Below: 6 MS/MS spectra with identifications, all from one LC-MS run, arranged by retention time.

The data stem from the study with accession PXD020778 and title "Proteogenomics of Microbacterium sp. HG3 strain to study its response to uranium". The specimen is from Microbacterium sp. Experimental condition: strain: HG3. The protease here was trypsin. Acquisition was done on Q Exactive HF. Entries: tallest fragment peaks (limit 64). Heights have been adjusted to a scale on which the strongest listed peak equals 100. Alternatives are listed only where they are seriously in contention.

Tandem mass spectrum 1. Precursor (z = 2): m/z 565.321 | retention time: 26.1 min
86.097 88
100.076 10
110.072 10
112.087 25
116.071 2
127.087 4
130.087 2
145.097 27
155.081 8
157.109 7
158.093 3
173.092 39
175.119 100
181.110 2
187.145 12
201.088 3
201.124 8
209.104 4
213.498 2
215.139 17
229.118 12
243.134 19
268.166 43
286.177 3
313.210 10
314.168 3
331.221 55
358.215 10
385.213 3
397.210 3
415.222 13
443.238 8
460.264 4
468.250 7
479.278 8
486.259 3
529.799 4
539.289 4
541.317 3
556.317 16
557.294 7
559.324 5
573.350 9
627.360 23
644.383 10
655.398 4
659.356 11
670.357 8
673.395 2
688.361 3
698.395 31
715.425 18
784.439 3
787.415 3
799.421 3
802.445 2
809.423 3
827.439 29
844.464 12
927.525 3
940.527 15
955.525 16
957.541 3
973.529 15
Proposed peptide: ATLEAALERR
Confidence: confident
Backbone bonds with an ion: 9 of 9
Peaks accounted for:
86.097  immonium L/I
112.087  immonium R-NH3
145.097  a2
155.081  b2-H2O
157.109  y1-H2O
158.093  y1-NH3
173.092  b2
175.119  y1
187.145  int(TL-CO)
201.088  int(EA)
215.139  int(TL)
243.134  int(LE)
268.166  b3-H2O
286.177  b3
313.210  y2-H2O
331.221  y2
358.215  y6++
397.210  b4-H2O
415.222  b4
443.238  y3-NH3
460.264  y3
468.250  b5-H2O
479.278  y8++
486.259  b5
529.799  y9++
539.289  b6-H2O
556.317  precursor-H2O++
557.294  b6
573.350  y4
627.360  y5-NH3
644.383  y5
698.395  y6-NH3
715.425  y6
799.421  b8
827.439  y7-NH3
844.464  y7
927.525  a9
940.527  y8-NH3
955.525  b9
957.541  y8

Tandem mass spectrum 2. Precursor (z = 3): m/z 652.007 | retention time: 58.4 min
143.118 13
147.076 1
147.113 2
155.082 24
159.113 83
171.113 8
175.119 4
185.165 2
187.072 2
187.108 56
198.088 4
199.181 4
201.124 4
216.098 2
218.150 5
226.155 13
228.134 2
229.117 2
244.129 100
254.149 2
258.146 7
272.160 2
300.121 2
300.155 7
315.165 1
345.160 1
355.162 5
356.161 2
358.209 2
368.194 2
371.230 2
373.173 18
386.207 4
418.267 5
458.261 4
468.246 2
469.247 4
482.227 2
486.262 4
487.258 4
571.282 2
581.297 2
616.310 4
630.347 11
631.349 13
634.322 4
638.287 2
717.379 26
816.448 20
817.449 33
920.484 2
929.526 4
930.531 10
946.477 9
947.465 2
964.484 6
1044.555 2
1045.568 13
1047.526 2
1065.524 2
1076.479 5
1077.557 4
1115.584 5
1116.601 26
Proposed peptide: GIGSAFTPKPGQGPSNTLPGA
Confidence: probable
Backbone bonds with an ion: 8 of 20
Peaks accounted for:
143.118  a2
147.076  y2
171.113  b2
198.088  int(GSA-H2O)
216.098  int(GSA)
228.134  b3
244.129  y3
315.165  b4
358.209  a5
368.194  b5-H2O
386.207  b5
458.261  y5
616.310  b7-H2O
634.322  b7
Apparently also in the isolation window: SVADIVSPDSLAK/2 at m/z 651.35, with y1 147.113, b2 187.108, y2 218.150, b3 258.146, b4 373.173, y4 418.267, y6 630.347, y7 717.379, y8 816.448, y9 929.526, y10 1044.555

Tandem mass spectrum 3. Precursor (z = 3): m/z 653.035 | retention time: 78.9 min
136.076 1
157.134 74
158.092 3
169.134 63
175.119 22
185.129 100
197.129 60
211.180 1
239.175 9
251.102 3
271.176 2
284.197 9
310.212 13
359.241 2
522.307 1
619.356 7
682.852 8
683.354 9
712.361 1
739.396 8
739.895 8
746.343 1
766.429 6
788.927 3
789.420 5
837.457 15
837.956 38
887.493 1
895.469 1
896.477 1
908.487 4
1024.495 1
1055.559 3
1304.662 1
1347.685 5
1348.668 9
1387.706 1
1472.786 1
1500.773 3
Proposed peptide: ALVPVLPSREEFPYAIR
Confidence: confident
Backbone bonds with an ion: 11 of 16
Peaks accounted for:
136.076  immonium Y
157.134  a2
158.092  y1-NH3
169.134  int(VP-CO)
175.119  y1
185.129  b2
197.129  int(VP)
271.176  y2-NH3
284.197  b3
310.212  int(LVP)
359.241  y3
522.307  y4
619.356  y5
682.852  y11++
683.354  y11++ iso1
739.396  y12++
739.895  y12++ iso1
746.343  int(PSREEF)
766.429  y6
788.927  y13++
837.457  y14++
895.469  y7

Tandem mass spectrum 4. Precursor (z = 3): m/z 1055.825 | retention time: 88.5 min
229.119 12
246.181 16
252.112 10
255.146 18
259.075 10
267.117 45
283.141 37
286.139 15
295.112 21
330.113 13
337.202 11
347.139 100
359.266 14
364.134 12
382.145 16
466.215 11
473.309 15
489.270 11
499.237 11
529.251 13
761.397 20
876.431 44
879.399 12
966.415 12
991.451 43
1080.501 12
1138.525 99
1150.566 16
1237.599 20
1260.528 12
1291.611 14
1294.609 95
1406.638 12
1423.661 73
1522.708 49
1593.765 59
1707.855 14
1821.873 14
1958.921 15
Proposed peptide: AQM[+15.9949]FSLDDANVHNIAVEGVFDDC[+57.0215]QNLVK
Confidence: probable
Backbone bonds with an ion: 13 of 27
Peaks accounted for:
229.119  int(LD)
246.181  y2
252.112  int(HN)
267.117  int(M[+15.9949]F-CO)
283.141  b3-CH4SO
286.139  int(VEG)
295.112  int(M[+15.9949]F)
330.113  b3-NH3
347.139  b3
359.266  y3
364.134  int(M[+15.9949]FS-H2O)
382.145  int(M[+15.9949]FS)
473.309  y4
761.397  y6
876.431  y7
991.451  y8
1138.525  y9
1237.599  y10
1294.609  y11
1406.638  y12-NH3
1423.661  y12
1522.708  y13
1593.765  y14

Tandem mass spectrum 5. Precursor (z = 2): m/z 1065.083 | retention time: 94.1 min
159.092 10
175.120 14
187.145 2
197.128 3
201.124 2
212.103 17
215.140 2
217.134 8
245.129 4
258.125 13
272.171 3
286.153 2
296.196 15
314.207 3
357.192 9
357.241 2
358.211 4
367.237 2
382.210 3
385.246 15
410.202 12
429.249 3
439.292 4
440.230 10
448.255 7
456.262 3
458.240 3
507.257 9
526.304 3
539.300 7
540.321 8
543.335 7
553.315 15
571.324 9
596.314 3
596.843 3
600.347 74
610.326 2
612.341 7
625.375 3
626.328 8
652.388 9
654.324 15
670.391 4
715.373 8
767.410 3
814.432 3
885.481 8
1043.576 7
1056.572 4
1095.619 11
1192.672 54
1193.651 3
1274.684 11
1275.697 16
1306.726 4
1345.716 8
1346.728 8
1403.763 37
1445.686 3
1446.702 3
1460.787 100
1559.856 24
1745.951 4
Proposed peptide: [-17.0265]-QLANPFLAPDLTPRPAATPR
Confidence: probable
Backbone bonds with an ion: 8 of 19
Peaks accounted for:
175.120  y1
197.128  a2
272.171  y2
382.210  a4
410.202  b4
507.257  b5
540.321  y10++
612.341  y6
626.328  a6
654.324  b6
767.410  b7
1056.572  precursor-NH3++
1274.684  y12-NH3
1275.697  y12-NH3 iso1
1345.716  y13-NH3
1346.728  y13-NH3 iso1

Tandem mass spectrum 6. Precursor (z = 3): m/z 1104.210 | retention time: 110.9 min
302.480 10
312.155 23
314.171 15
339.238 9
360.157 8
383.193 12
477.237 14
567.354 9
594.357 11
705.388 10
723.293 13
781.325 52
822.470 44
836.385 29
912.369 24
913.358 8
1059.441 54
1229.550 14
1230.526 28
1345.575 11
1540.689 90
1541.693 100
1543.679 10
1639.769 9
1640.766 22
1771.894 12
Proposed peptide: ALEYMDLIPGTPLKEVPVDAVFMGSC[+57.0215]TNSR
Confidence: probable
Backbone bonds with an ion: 10 of 29
Peaks accounted for:
312.155  int(PVD)
314.171  b3
339.238  int(PLK)
360.157  int(MDL)
383.193  int(PVDA)
477.237  b4
567.354  int(PLKEV)
594.357  int(PGTPLK)
723.293  b6
781.325  y7
836.385  b7
912.369  y8
1059.441  y9
1229.550  y11
1540.689  y14
1541.693  y14 iso1
1639.769  y15